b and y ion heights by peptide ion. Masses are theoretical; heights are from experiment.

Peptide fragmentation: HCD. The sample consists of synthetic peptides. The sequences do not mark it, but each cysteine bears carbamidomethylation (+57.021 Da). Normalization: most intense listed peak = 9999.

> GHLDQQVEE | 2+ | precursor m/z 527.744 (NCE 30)
```
148.060; 5170 y1
195.088; 804 b2
276.132; 1149 b5^2
277.103; 2298 y2
308.172; 1034 b3
340.162; 2873 b6^2
376.171; 345 y3
389.696; 920 b7^2
423.199; 1494 b4
454.217; 115 b8^2
551.257; 2529 b5
679.316; 9999 b6
778.384; 5976 b7
907.427; 2184 b8
```

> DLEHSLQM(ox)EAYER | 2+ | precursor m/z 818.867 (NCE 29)
```
175.119; 2575 y1
229.118; 1970 b2
304.162; 909 y2
358.161; 454 b3
467.225; 3940 y3
495.220; 5302 b4
538.262; 2424 y4
582.252; 3635 b5
640.290; 9999 y10^2
667.305; 1666 y5
695.336; 1212 b6
704.812; 1970 y11^2
761.354; 1666 y12^2
814.340; 1970 y6
823.394; 1666 b7
942.399; 3181 y7
970.430; 454 b8
1055.483; 3181 y8
1099.472; 606 b9
1142.515; 7880 y9
1170.510; 606 b10
1279.574; 1817 y10
1333.573; 303 b11
1408.616; 454 y11
1462.615; 454 b12
```

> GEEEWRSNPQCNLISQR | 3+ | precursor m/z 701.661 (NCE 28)
```
175.119; 1300 y1
187.071; 5000 b2
303.178; 600 y2
316.114; 1400 b3
390.210; 6401 y3
445.157; 800 b4
445.729; 600 y7^2
494.710; 500 b8^2
503.294; 8300 y4
509.759; 300 y8^2
543.236; 1100 b9^2
558.285; 8197 y9^2
607.265; 900 b10^2
616.378; 2900 y5
631.236; 200 b5
687.281; 1000 b11^2
730.421; 5400 y6
736.873; 2500 y12^2
744.302; 700 b12^2
787.337; 1200 b6
800.844; 1000 b13^2
829.913; 6000 y13^2
874.369; 900 b7
890.451; 9501 y7
894.434; 3999 y14^2
958.955; 6298 y15^2
988.412; 9999 b8
1018.510; 1300 y8
1085.465; 200 b9
1115.563; 1400 y9
1213.523; 1200 b10
1316.638; 100 y11
1373.554; 200 b11
1487.597; 100 b12
```

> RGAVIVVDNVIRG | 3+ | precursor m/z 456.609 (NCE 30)
```
232.140; 800 y2
249.163; 100 b5^2
285.167; 200 b3
298.698; 500 b6^2
345.224; 3300 y3
384.235; 3401 b4
444.293; 1200 y4
497.319; 9999 b5
558.336; 4099 y5
596.388; 8300 b6
673.363; 6899 y6
695.456; 500 b7
772.431; 3899 y7
810.483; 800 b8
871.500; 600 y8
924.526; 700 b9
```

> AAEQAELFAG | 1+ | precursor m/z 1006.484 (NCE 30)
```
143.081; 3579 b2
272.124; 7284 b3
400.183; 9750 b4
471.220; 7529 b5
600.262; 9999 b6
713.346; 7900 b7
860.415; 3086 b8
```

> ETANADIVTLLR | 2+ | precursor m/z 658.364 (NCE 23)
```
175.119; 1300 y1
231.098; 800 b2
288.203; 1500 y2
302.135; 600 b3
401.287; 1400 y3
416.178; 1000 b4
487.215; 1500 b5
502.335; 4299 y4
507.801; 700 y9^2
543.319; 2300 y10^2
593.843; 700 y11^2
601.403; 6899 y5
602.242; 700 b6
714.487; 3501 y6
715.326; 600 b7
814.394; 300 b8
829.514; 9999 y7
900.551; 4299 y8
915.442; 300 b9
1014.594; 3300 y9
1085.631; 2600 y10
```

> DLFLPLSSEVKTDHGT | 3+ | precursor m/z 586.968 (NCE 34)
```
120.066; 200 y1
177.087; 100 y2
229.118; 5898 b2
314.146; 900 y3
376.187; 3401 b3
379.196; 100 y7^2
429.173; 300 y4
487.233; 200 y9^2
489.271; 100 b4
530.221; 700 y5
530.749; 1500 y10^2
586.324; 200 b5
587.291; 1200 y11^2
635.817; 9999 y12^2
658.315; 900 y6
692.359; 1400 y13^2
757.384; 700 y7
765.894; 300 y14^2
886.427; 300 y8
973.458; 700 y9
1060.491; 2099 y10
1173.575; 500 y11
1270.627; 500 y12
```

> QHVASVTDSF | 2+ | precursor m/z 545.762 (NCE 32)
```
166.086; 9999 y1
253.118; 7597 y2
266.125; 2099 b2
311.669; 100 b6^2
362.193; 300 b7^2
365.193; 3401 b3
368.145; 400 y3
419.706; 500 b8^2
436.230; 1400 b4
463.222; 300 b9^2
469.193; 300 y4
523.262; 2700 b5
622.331; 2700 b6
723.378; 900 b7
838.405; 2300 b8
925.437; 1300 b9
```

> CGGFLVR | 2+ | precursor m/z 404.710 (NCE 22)
```
175.119; 2983 y1
218.059; 3508 b2
267.674; 702 y4^2
274.187; 3859 y2
275.081; 2983 b3
296.184; 351 y5^2
387.271; 7192 y3
422.149; 1053 b4
534.340; 3332 y4
535.233; 526 b5
591.361; 9999 y5
634.302; 351 b6
648.383; 8769 y6
```

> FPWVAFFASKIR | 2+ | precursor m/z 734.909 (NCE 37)
```
175.119; 2300 y1
245.128; 2300 b2
288.203; 300 y2
431.208; 2199 b3
503.330; 400 y4
530.276; 400 b4
574.367; 1300 y5
601.313; 300 b5
661.374; 300 y11^2
721.436; 2500 y6
868.504; 3601 y7
939.541; 9999 y8
1038.609; 5898 y9
1224.689; 3798 y10
```

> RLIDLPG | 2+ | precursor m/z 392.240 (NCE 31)
```
173.092; 4899 y2
270.192; 100 b2
383.277; 300 b3
498.303; 9999 b4
611.388; 1999 b5
```

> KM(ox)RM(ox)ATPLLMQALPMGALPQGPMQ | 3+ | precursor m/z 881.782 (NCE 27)
```
147.076; 5600 y1
278.117; 1200 y2
375.170; 3200 y3
432.191; 5200 y4
560.250; 1200 y5
603.314; 800 b10^2
657.302; 9999 y6
702.862; 2800 b12^2
759.404; 3999 b13^2
873.450; 2400 b15^2
901.961; 800 b16^2
937.480; 2800 b17^2
994.022; 9198 b18^2
1042.548; 1200 b19^2
1074.580; 1200 b9
1106.577; 1999 b20^2
1126.538; 2400 y11
1135.088; 3999 b21^2
1184.604; 800 y22^2
1249.135; 1600 b23^2
1517.800; 1200 b13
```

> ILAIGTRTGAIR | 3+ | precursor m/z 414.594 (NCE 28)
```
175.119; 300 y1
227.175; 700 b2
298.213; 200 b3
416.243; 800 y8^2
472.785; 1200 y9^2
508.304; 9999 y10^2
564.846; 3601 y11^2
```